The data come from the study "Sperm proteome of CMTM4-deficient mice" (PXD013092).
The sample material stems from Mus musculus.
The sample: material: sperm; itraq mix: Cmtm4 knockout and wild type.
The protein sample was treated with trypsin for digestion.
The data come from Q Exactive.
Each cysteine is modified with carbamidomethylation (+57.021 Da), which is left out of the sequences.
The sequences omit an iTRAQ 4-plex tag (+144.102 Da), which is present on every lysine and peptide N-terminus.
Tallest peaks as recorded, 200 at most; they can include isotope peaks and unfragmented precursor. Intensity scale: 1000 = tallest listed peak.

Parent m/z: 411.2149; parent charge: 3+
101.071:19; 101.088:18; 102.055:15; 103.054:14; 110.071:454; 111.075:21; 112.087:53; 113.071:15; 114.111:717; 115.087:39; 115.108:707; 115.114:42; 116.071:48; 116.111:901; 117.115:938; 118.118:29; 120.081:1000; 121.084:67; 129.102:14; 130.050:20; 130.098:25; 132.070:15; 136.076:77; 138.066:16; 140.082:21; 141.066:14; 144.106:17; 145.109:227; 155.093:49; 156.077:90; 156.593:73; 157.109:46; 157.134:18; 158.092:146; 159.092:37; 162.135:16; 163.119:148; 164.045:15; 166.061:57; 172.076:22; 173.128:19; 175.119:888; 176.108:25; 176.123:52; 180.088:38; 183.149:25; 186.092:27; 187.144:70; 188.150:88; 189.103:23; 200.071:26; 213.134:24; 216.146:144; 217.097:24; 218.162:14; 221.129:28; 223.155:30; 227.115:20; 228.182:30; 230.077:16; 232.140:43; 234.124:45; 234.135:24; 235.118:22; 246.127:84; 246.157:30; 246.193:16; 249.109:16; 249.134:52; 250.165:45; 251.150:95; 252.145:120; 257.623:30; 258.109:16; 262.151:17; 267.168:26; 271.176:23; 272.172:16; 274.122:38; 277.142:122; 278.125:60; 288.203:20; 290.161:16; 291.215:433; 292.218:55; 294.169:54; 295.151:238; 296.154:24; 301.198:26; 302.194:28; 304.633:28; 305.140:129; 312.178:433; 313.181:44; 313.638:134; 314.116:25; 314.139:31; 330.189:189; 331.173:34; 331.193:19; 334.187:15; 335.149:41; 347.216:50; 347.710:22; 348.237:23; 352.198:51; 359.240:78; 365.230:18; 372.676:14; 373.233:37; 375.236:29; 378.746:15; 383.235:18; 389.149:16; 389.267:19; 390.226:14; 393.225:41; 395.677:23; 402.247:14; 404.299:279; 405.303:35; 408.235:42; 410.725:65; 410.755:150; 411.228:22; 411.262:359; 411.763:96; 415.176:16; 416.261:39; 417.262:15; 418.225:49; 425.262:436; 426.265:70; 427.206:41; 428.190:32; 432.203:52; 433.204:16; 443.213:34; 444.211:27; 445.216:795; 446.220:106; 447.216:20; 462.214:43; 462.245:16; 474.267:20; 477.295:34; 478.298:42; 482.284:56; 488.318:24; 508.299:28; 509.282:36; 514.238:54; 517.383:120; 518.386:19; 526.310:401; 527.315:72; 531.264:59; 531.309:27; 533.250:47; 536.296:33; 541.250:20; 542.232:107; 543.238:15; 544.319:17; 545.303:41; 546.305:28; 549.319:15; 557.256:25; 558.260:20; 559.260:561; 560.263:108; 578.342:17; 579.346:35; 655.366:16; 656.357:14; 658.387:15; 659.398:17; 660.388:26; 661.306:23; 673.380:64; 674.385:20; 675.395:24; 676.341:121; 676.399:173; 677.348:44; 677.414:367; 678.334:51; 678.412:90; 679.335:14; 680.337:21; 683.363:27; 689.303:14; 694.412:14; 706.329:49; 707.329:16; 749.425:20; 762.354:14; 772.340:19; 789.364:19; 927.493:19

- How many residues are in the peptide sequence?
  Its length is 9 residues.

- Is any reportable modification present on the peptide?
  None to report.

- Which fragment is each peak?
  120.08 immonium F, 117.12 reporter, 116.11 reporter, 175.12 y1, 445.22 b3, 114.11 reporter, 115.11 reporter, 559.26 b4, 110.07 immonium H, 425.26 y3, 312.18 y2, 526.31 y4, 295.15 y2-NH3, 145.11 whole tag, 330.19 b2, 158.09 y1-NH3, 216.15 b1, 560.26 b4 isotope, 542.23 b4-NH3, 446.22 b3 isotope, 251.15 internal IH, 188.15 a1, 156.59 y2 2+, 527.32 y4 isotope, 426.27 y3 isotope, 121.08 immonium F isotope, 673.38 y5, 531.26 a4, 294.17 y2-H2O, 112.09 immonium R-NH3, 176.12 y1 isotope, 678.33 a5, 352.20 internal TIH, 706.33 b5, 157.11 y1-H2O, 313.18 y2 isotope, 115.11 reporter, 408.24 y3-NH3, 427.21 b3-H2O, 509.28 y4-NH3, 443.21 y7-NH3 2+, 428.19 b3-NH3, 223.16 internal IH-CO, 118.12 reporter isotope, 302.19 a2, 508.30 y4-H2O, 296.15 y2-NH3 isotope, 213.13 y3 2+, 111.08 immonium H isotope, 541.25 b4-H2O, 674.39 y5 isotope, 331.19 b2 isotope, 789.36 b6-H2O, 230.08 internal ND, 655.37 y5-H2O, 707.33 b5 isotope, 334.19 internal TIH-H2O, 543.24 b4-NH3 isotope, 689.30 b5-NH3, 679.34 a5 isotope, 656.36 y5-NH3

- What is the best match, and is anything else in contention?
  ANDNFTIHR
P(correct): 99%

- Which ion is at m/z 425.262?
  The peak at m/z 425.262 is the ion y3, which here means the last 3 residues (IHR), charge 1+.